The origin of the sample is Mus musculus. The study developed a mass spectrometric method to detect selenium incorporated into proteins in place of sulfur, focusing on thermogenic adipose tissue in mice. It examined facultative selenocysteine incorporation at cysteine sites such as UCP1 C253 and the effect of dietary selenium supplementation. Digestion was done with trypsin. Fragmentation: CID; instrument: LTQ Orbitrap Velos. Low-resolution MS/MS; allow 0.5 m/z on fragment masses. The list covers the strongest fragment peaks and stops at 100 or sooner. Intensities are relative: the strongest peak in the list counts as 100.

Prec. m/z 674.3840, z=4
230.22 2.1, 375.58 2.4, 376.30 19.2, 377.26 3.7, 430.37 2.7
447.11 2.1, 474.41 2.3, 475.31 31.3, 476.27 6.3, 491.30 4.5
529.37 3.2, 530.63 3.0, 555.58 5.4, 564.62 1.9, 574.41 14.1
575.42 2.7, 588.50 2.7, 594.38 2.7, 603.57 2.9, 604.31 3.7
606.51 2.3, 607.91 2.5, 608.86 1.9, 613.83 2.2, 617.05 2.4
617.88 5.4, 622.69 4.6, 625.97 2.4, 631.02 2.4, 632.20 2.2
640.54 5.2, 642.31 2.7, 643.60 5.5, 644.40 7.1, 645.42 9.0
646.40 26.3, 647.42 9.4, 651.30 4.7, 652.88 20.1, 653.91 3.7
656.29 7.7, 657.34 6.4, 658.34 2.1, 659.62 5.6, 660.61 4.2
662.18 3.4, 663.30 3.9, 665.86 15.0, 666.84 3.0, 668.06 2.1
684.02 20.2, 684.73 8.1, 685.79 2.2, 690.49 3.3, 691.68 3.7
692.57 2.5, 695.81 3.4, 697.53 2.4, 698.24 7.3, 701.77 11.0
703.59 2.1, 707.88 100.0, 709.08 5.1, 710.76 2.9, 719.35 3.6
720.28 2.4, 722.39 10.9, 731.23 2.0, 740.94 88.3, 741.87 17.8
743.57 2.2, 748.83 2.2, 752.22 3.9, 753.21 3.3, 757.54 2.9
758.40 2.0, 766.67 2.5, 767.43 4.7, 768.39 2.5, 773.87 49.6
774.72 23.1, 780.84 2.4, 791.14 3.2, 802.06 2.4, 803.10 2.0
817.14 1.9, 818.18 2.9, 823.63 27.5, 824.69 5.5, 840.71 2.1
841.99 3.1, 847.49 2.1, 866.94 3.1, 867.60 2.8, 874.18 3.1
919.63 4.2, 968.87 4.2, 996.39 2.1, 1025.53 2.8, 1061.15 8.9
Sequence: [TMT6plex]-TFGAPRPYSSSGPSPFALAVVK[TMT6plex] (99%)
Mods: a TMT 6/10/11-plex tag on the N-terminus and a TMT 6/10/11-plex tag on K22
Chemical formula: C120[13C]8H198N28[15N]2O33
Calculated mass: 2693.4947 Da
Precursor error: +4.5 ppm
Share of listed intensity explained: 14%
Protein match: Cordon-bleu protein-like 1 (Cobll1, Q3UMF0)
Position in protein: 1118-1139
Taxon: Mus musculus
Residues the ladder does not order: T1-S10, S11-L18
Matched peaks:
y2	475.31
y1	376.30
y3	574.41
y12(2+)	701.77
y4	645.42
b19(2+)	1061.15
y2 M+1	476.27
y1 M+1	377.26
y3 M+1	575.42